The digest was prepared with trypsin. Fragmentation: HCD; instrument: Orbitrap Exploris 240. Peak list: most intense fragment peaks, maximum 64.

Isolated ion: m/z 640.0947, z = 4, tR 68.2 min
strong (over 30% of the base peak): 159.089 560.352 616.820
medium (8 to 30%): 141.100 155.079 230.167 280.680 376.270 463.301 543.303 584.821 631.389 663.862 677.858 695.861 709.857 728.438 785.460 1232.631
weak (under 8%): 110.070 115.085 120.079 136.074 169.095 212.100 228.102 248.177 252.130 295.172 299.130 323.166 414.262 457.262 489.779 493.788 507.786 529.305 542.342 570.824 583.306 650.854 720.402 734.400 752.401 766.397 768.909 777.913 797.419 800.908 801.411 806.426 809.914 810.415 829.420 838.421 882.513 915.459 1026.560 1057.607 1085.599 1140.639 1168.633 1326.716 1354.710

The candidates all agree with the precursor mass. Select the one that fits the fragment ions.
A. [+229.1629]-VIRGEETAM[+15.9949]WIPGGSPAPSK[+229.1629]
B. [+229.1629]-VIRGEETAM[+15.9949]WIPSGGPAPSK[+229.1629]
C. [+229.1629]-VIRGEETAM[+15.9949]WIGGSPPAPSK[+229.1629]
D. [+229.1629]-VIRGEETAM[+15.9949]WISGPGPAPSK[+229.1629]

Option: D; peptide: [+229.1629]-VIRGEETAM[+15.9949]WISGPGPAPSK[+229.1629].

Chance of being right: 0.99
Matched peaks: 376.27: y1; 463.30: y2; 560.35: y3; 280.68: y3(2+); 631.39: y4; 728.44: y5; 785.46: y6; 882.51: y7; 1026.56: y9; 457.26: b6(2+); 507.79: b7(2+); 1085.60: b8; 543.30: b8(2+); 1232.63: b9; 616.82: b9(2+); 709.86: b10(2+); 766.40: b11(2+); 809.91: b12(2+); 838.42: b13(2+); 915.46: b15(2+); 542.34: y3-H2O; 1168.63: b9-CH4SO; 1354.71: b10-CH4SO; 800.91: b12-H2O(2+); 829.42: b13-H2O(2+); 1057.61: a8; 141.10: PA-CO internal; 155.08: GP internal; 169.10: PA internal; 212.10: GPG internal; 252.13: PGP internal; 299.13: SGPG internal; 323.17: PGPA internal; 159.09: Imm-W; 230.17: cleaved tag; 801.41: b12-H2O(2+) isotope; 810.42: b12(2+) isotope